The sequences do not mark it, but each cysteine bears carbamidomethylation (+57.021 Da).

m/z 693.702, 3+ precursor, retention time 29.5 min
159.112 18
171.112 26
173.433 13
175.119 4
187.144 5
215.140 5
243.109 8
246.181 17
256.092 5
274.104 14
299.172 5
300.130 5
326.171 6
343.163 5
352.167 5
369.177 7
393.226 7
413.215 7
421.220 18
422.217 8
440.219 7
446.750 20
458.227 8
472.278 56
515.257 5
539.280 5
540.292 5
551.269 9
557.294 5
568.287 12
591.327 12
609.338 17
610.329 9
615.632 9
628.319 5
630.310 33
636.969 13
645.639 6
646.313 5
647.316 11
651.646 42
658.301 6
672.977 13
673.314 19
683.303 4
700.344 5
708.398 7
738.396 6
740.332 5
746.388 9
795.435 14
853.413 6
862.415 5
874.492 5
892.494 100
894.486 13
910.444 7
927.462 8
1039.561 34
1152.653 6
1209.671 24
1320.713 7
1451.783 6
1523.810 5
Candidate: AVGDTLANQGLFPSVHPEVK, probability 0.99
Elemental formula: C93H147N25O29 | Theoretical neutral mass: 2078.0797 Da | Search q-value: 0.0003 | Protein: DUF1858 domain-containing protein (HMPREF0397_1696, D5RER1) | Residues whose order the peaks leave open: A1-V2, G3-D4, T5-L6, N8-Q9, P17-E18, V19-K20
Annotated peaks: 892.494 [y8] | 472.278 [y4] | 1039.561 [y9] | 171.112 [b2] | 1209.671 [y11] | 446.750 [y8 2+] | 421.220 [PSVH internal] | 609.338 [y5] | 246.181 [y2] | 795.435 [y7] | 274.104 [GDT internal] | 591.327 [y5-H2O] | 647.316 [PSVHPE internal] | 610.329 [b7-H2O] | 927.462 [b10] | 243.109 [NQ internal] | 708.398 [y6] | 1320.713 [y12-NH3] | 413.215 [NQGL internal] | 910.444 [b10-NH3] | 853.413 [b9-NH3] | 1152.653 [y10] | 326.171 [PEV internal] | 1451.783 [y13] | 300.130 [NQG internal] | 557.294 [b6] | 256.092 [GDT-H2O internal] | 215.140 [TL internal] | 628.319 [b7] | 299.172 [LAN internal] | 874.492 [y8-H2O] | 187.144 [TL-CO internal] | 539.280 [b6-H2O] | 343.163 [b4]

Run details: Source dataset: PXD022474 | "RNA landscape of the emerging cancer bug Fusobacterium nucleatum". Organism of origin: Fusobacterium nucleatum subsp. nucleatum ATCC 23726. Experimental condition: strain: ATCC 23726. Digestion was done with trypsin. How were the spectra acquired? On Orbitrap Fusion, using HCD.